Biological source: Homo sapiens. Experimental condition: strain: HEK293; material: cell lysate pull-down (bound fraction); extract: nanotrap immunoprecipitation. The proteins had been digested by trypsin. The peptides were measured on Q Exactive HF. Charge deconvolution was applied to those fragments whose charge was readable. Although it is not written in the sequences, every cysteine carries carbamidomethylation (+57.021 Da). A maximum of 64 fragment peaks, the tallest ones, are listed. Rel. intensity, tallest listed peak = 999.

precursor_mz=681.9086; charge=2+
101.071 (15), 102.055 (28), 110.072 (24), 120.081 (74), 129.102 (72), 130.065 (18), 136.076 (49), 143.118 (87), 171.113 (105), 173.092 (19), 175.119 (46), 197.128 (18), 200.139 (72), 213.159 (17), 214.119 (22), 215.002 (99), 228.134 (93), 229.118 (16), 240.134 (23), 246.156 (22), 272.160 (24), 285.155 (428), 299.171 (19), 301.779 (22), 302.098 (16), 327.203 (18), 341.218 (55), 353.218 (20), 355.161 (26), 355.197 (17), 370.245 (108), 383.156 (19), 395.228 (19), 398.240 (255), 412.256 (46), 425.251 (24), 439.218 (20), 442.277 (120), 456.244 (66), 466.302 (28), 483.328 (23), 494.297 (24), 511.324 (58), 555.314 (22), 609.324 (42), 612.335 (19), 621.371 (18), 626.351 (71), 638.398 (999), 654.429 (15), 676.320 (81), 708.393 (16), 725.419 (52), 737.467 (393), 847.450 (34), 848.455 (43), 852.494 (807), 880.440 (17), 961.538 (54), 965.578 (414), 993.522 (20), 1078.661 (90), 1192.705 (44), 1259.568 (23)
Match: AVNLLDVPVPVAR (secure)
Mods: none
Formula: C62H107N17O17
Theoretical neutral mass: 1361.8031 Da
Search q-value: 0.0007
Source protein: Dynamin-1-like protein (DNM1L, O00429)
Position in protein: 622-634
Organism: Homo sapiens
Measured neutral mass: 1361.803 Da
Specificity: one end was not made by the enzyme
Marked peaks: a2 143.12 | b2 171.11 | y1 175.12 | internal VP 197.13 | internal NL-CO 200.14 | internal VN 214.12 | internal NL 228.13 | internal LD 229.12 | y2 246.16 | b3 285.16 | internal VNL 327.20 | internal NLL 341.22 | a4 370.25 | b4 398.24 | y4-NH3 425.25 | y4 442.28 | internal NLLD 456.24 | a5 483.33 | b5-NH3 494.30 | b5 511.32 | b6-NH3 609.32 | y6-NH3 621.37 | b6 626.35 | y6 638.40 | b7-NH3 708.39 | b7 725.42 | y7 737.47 | y8 852.49 | y9 965.58 | y10 1078.66 | y11 1192.71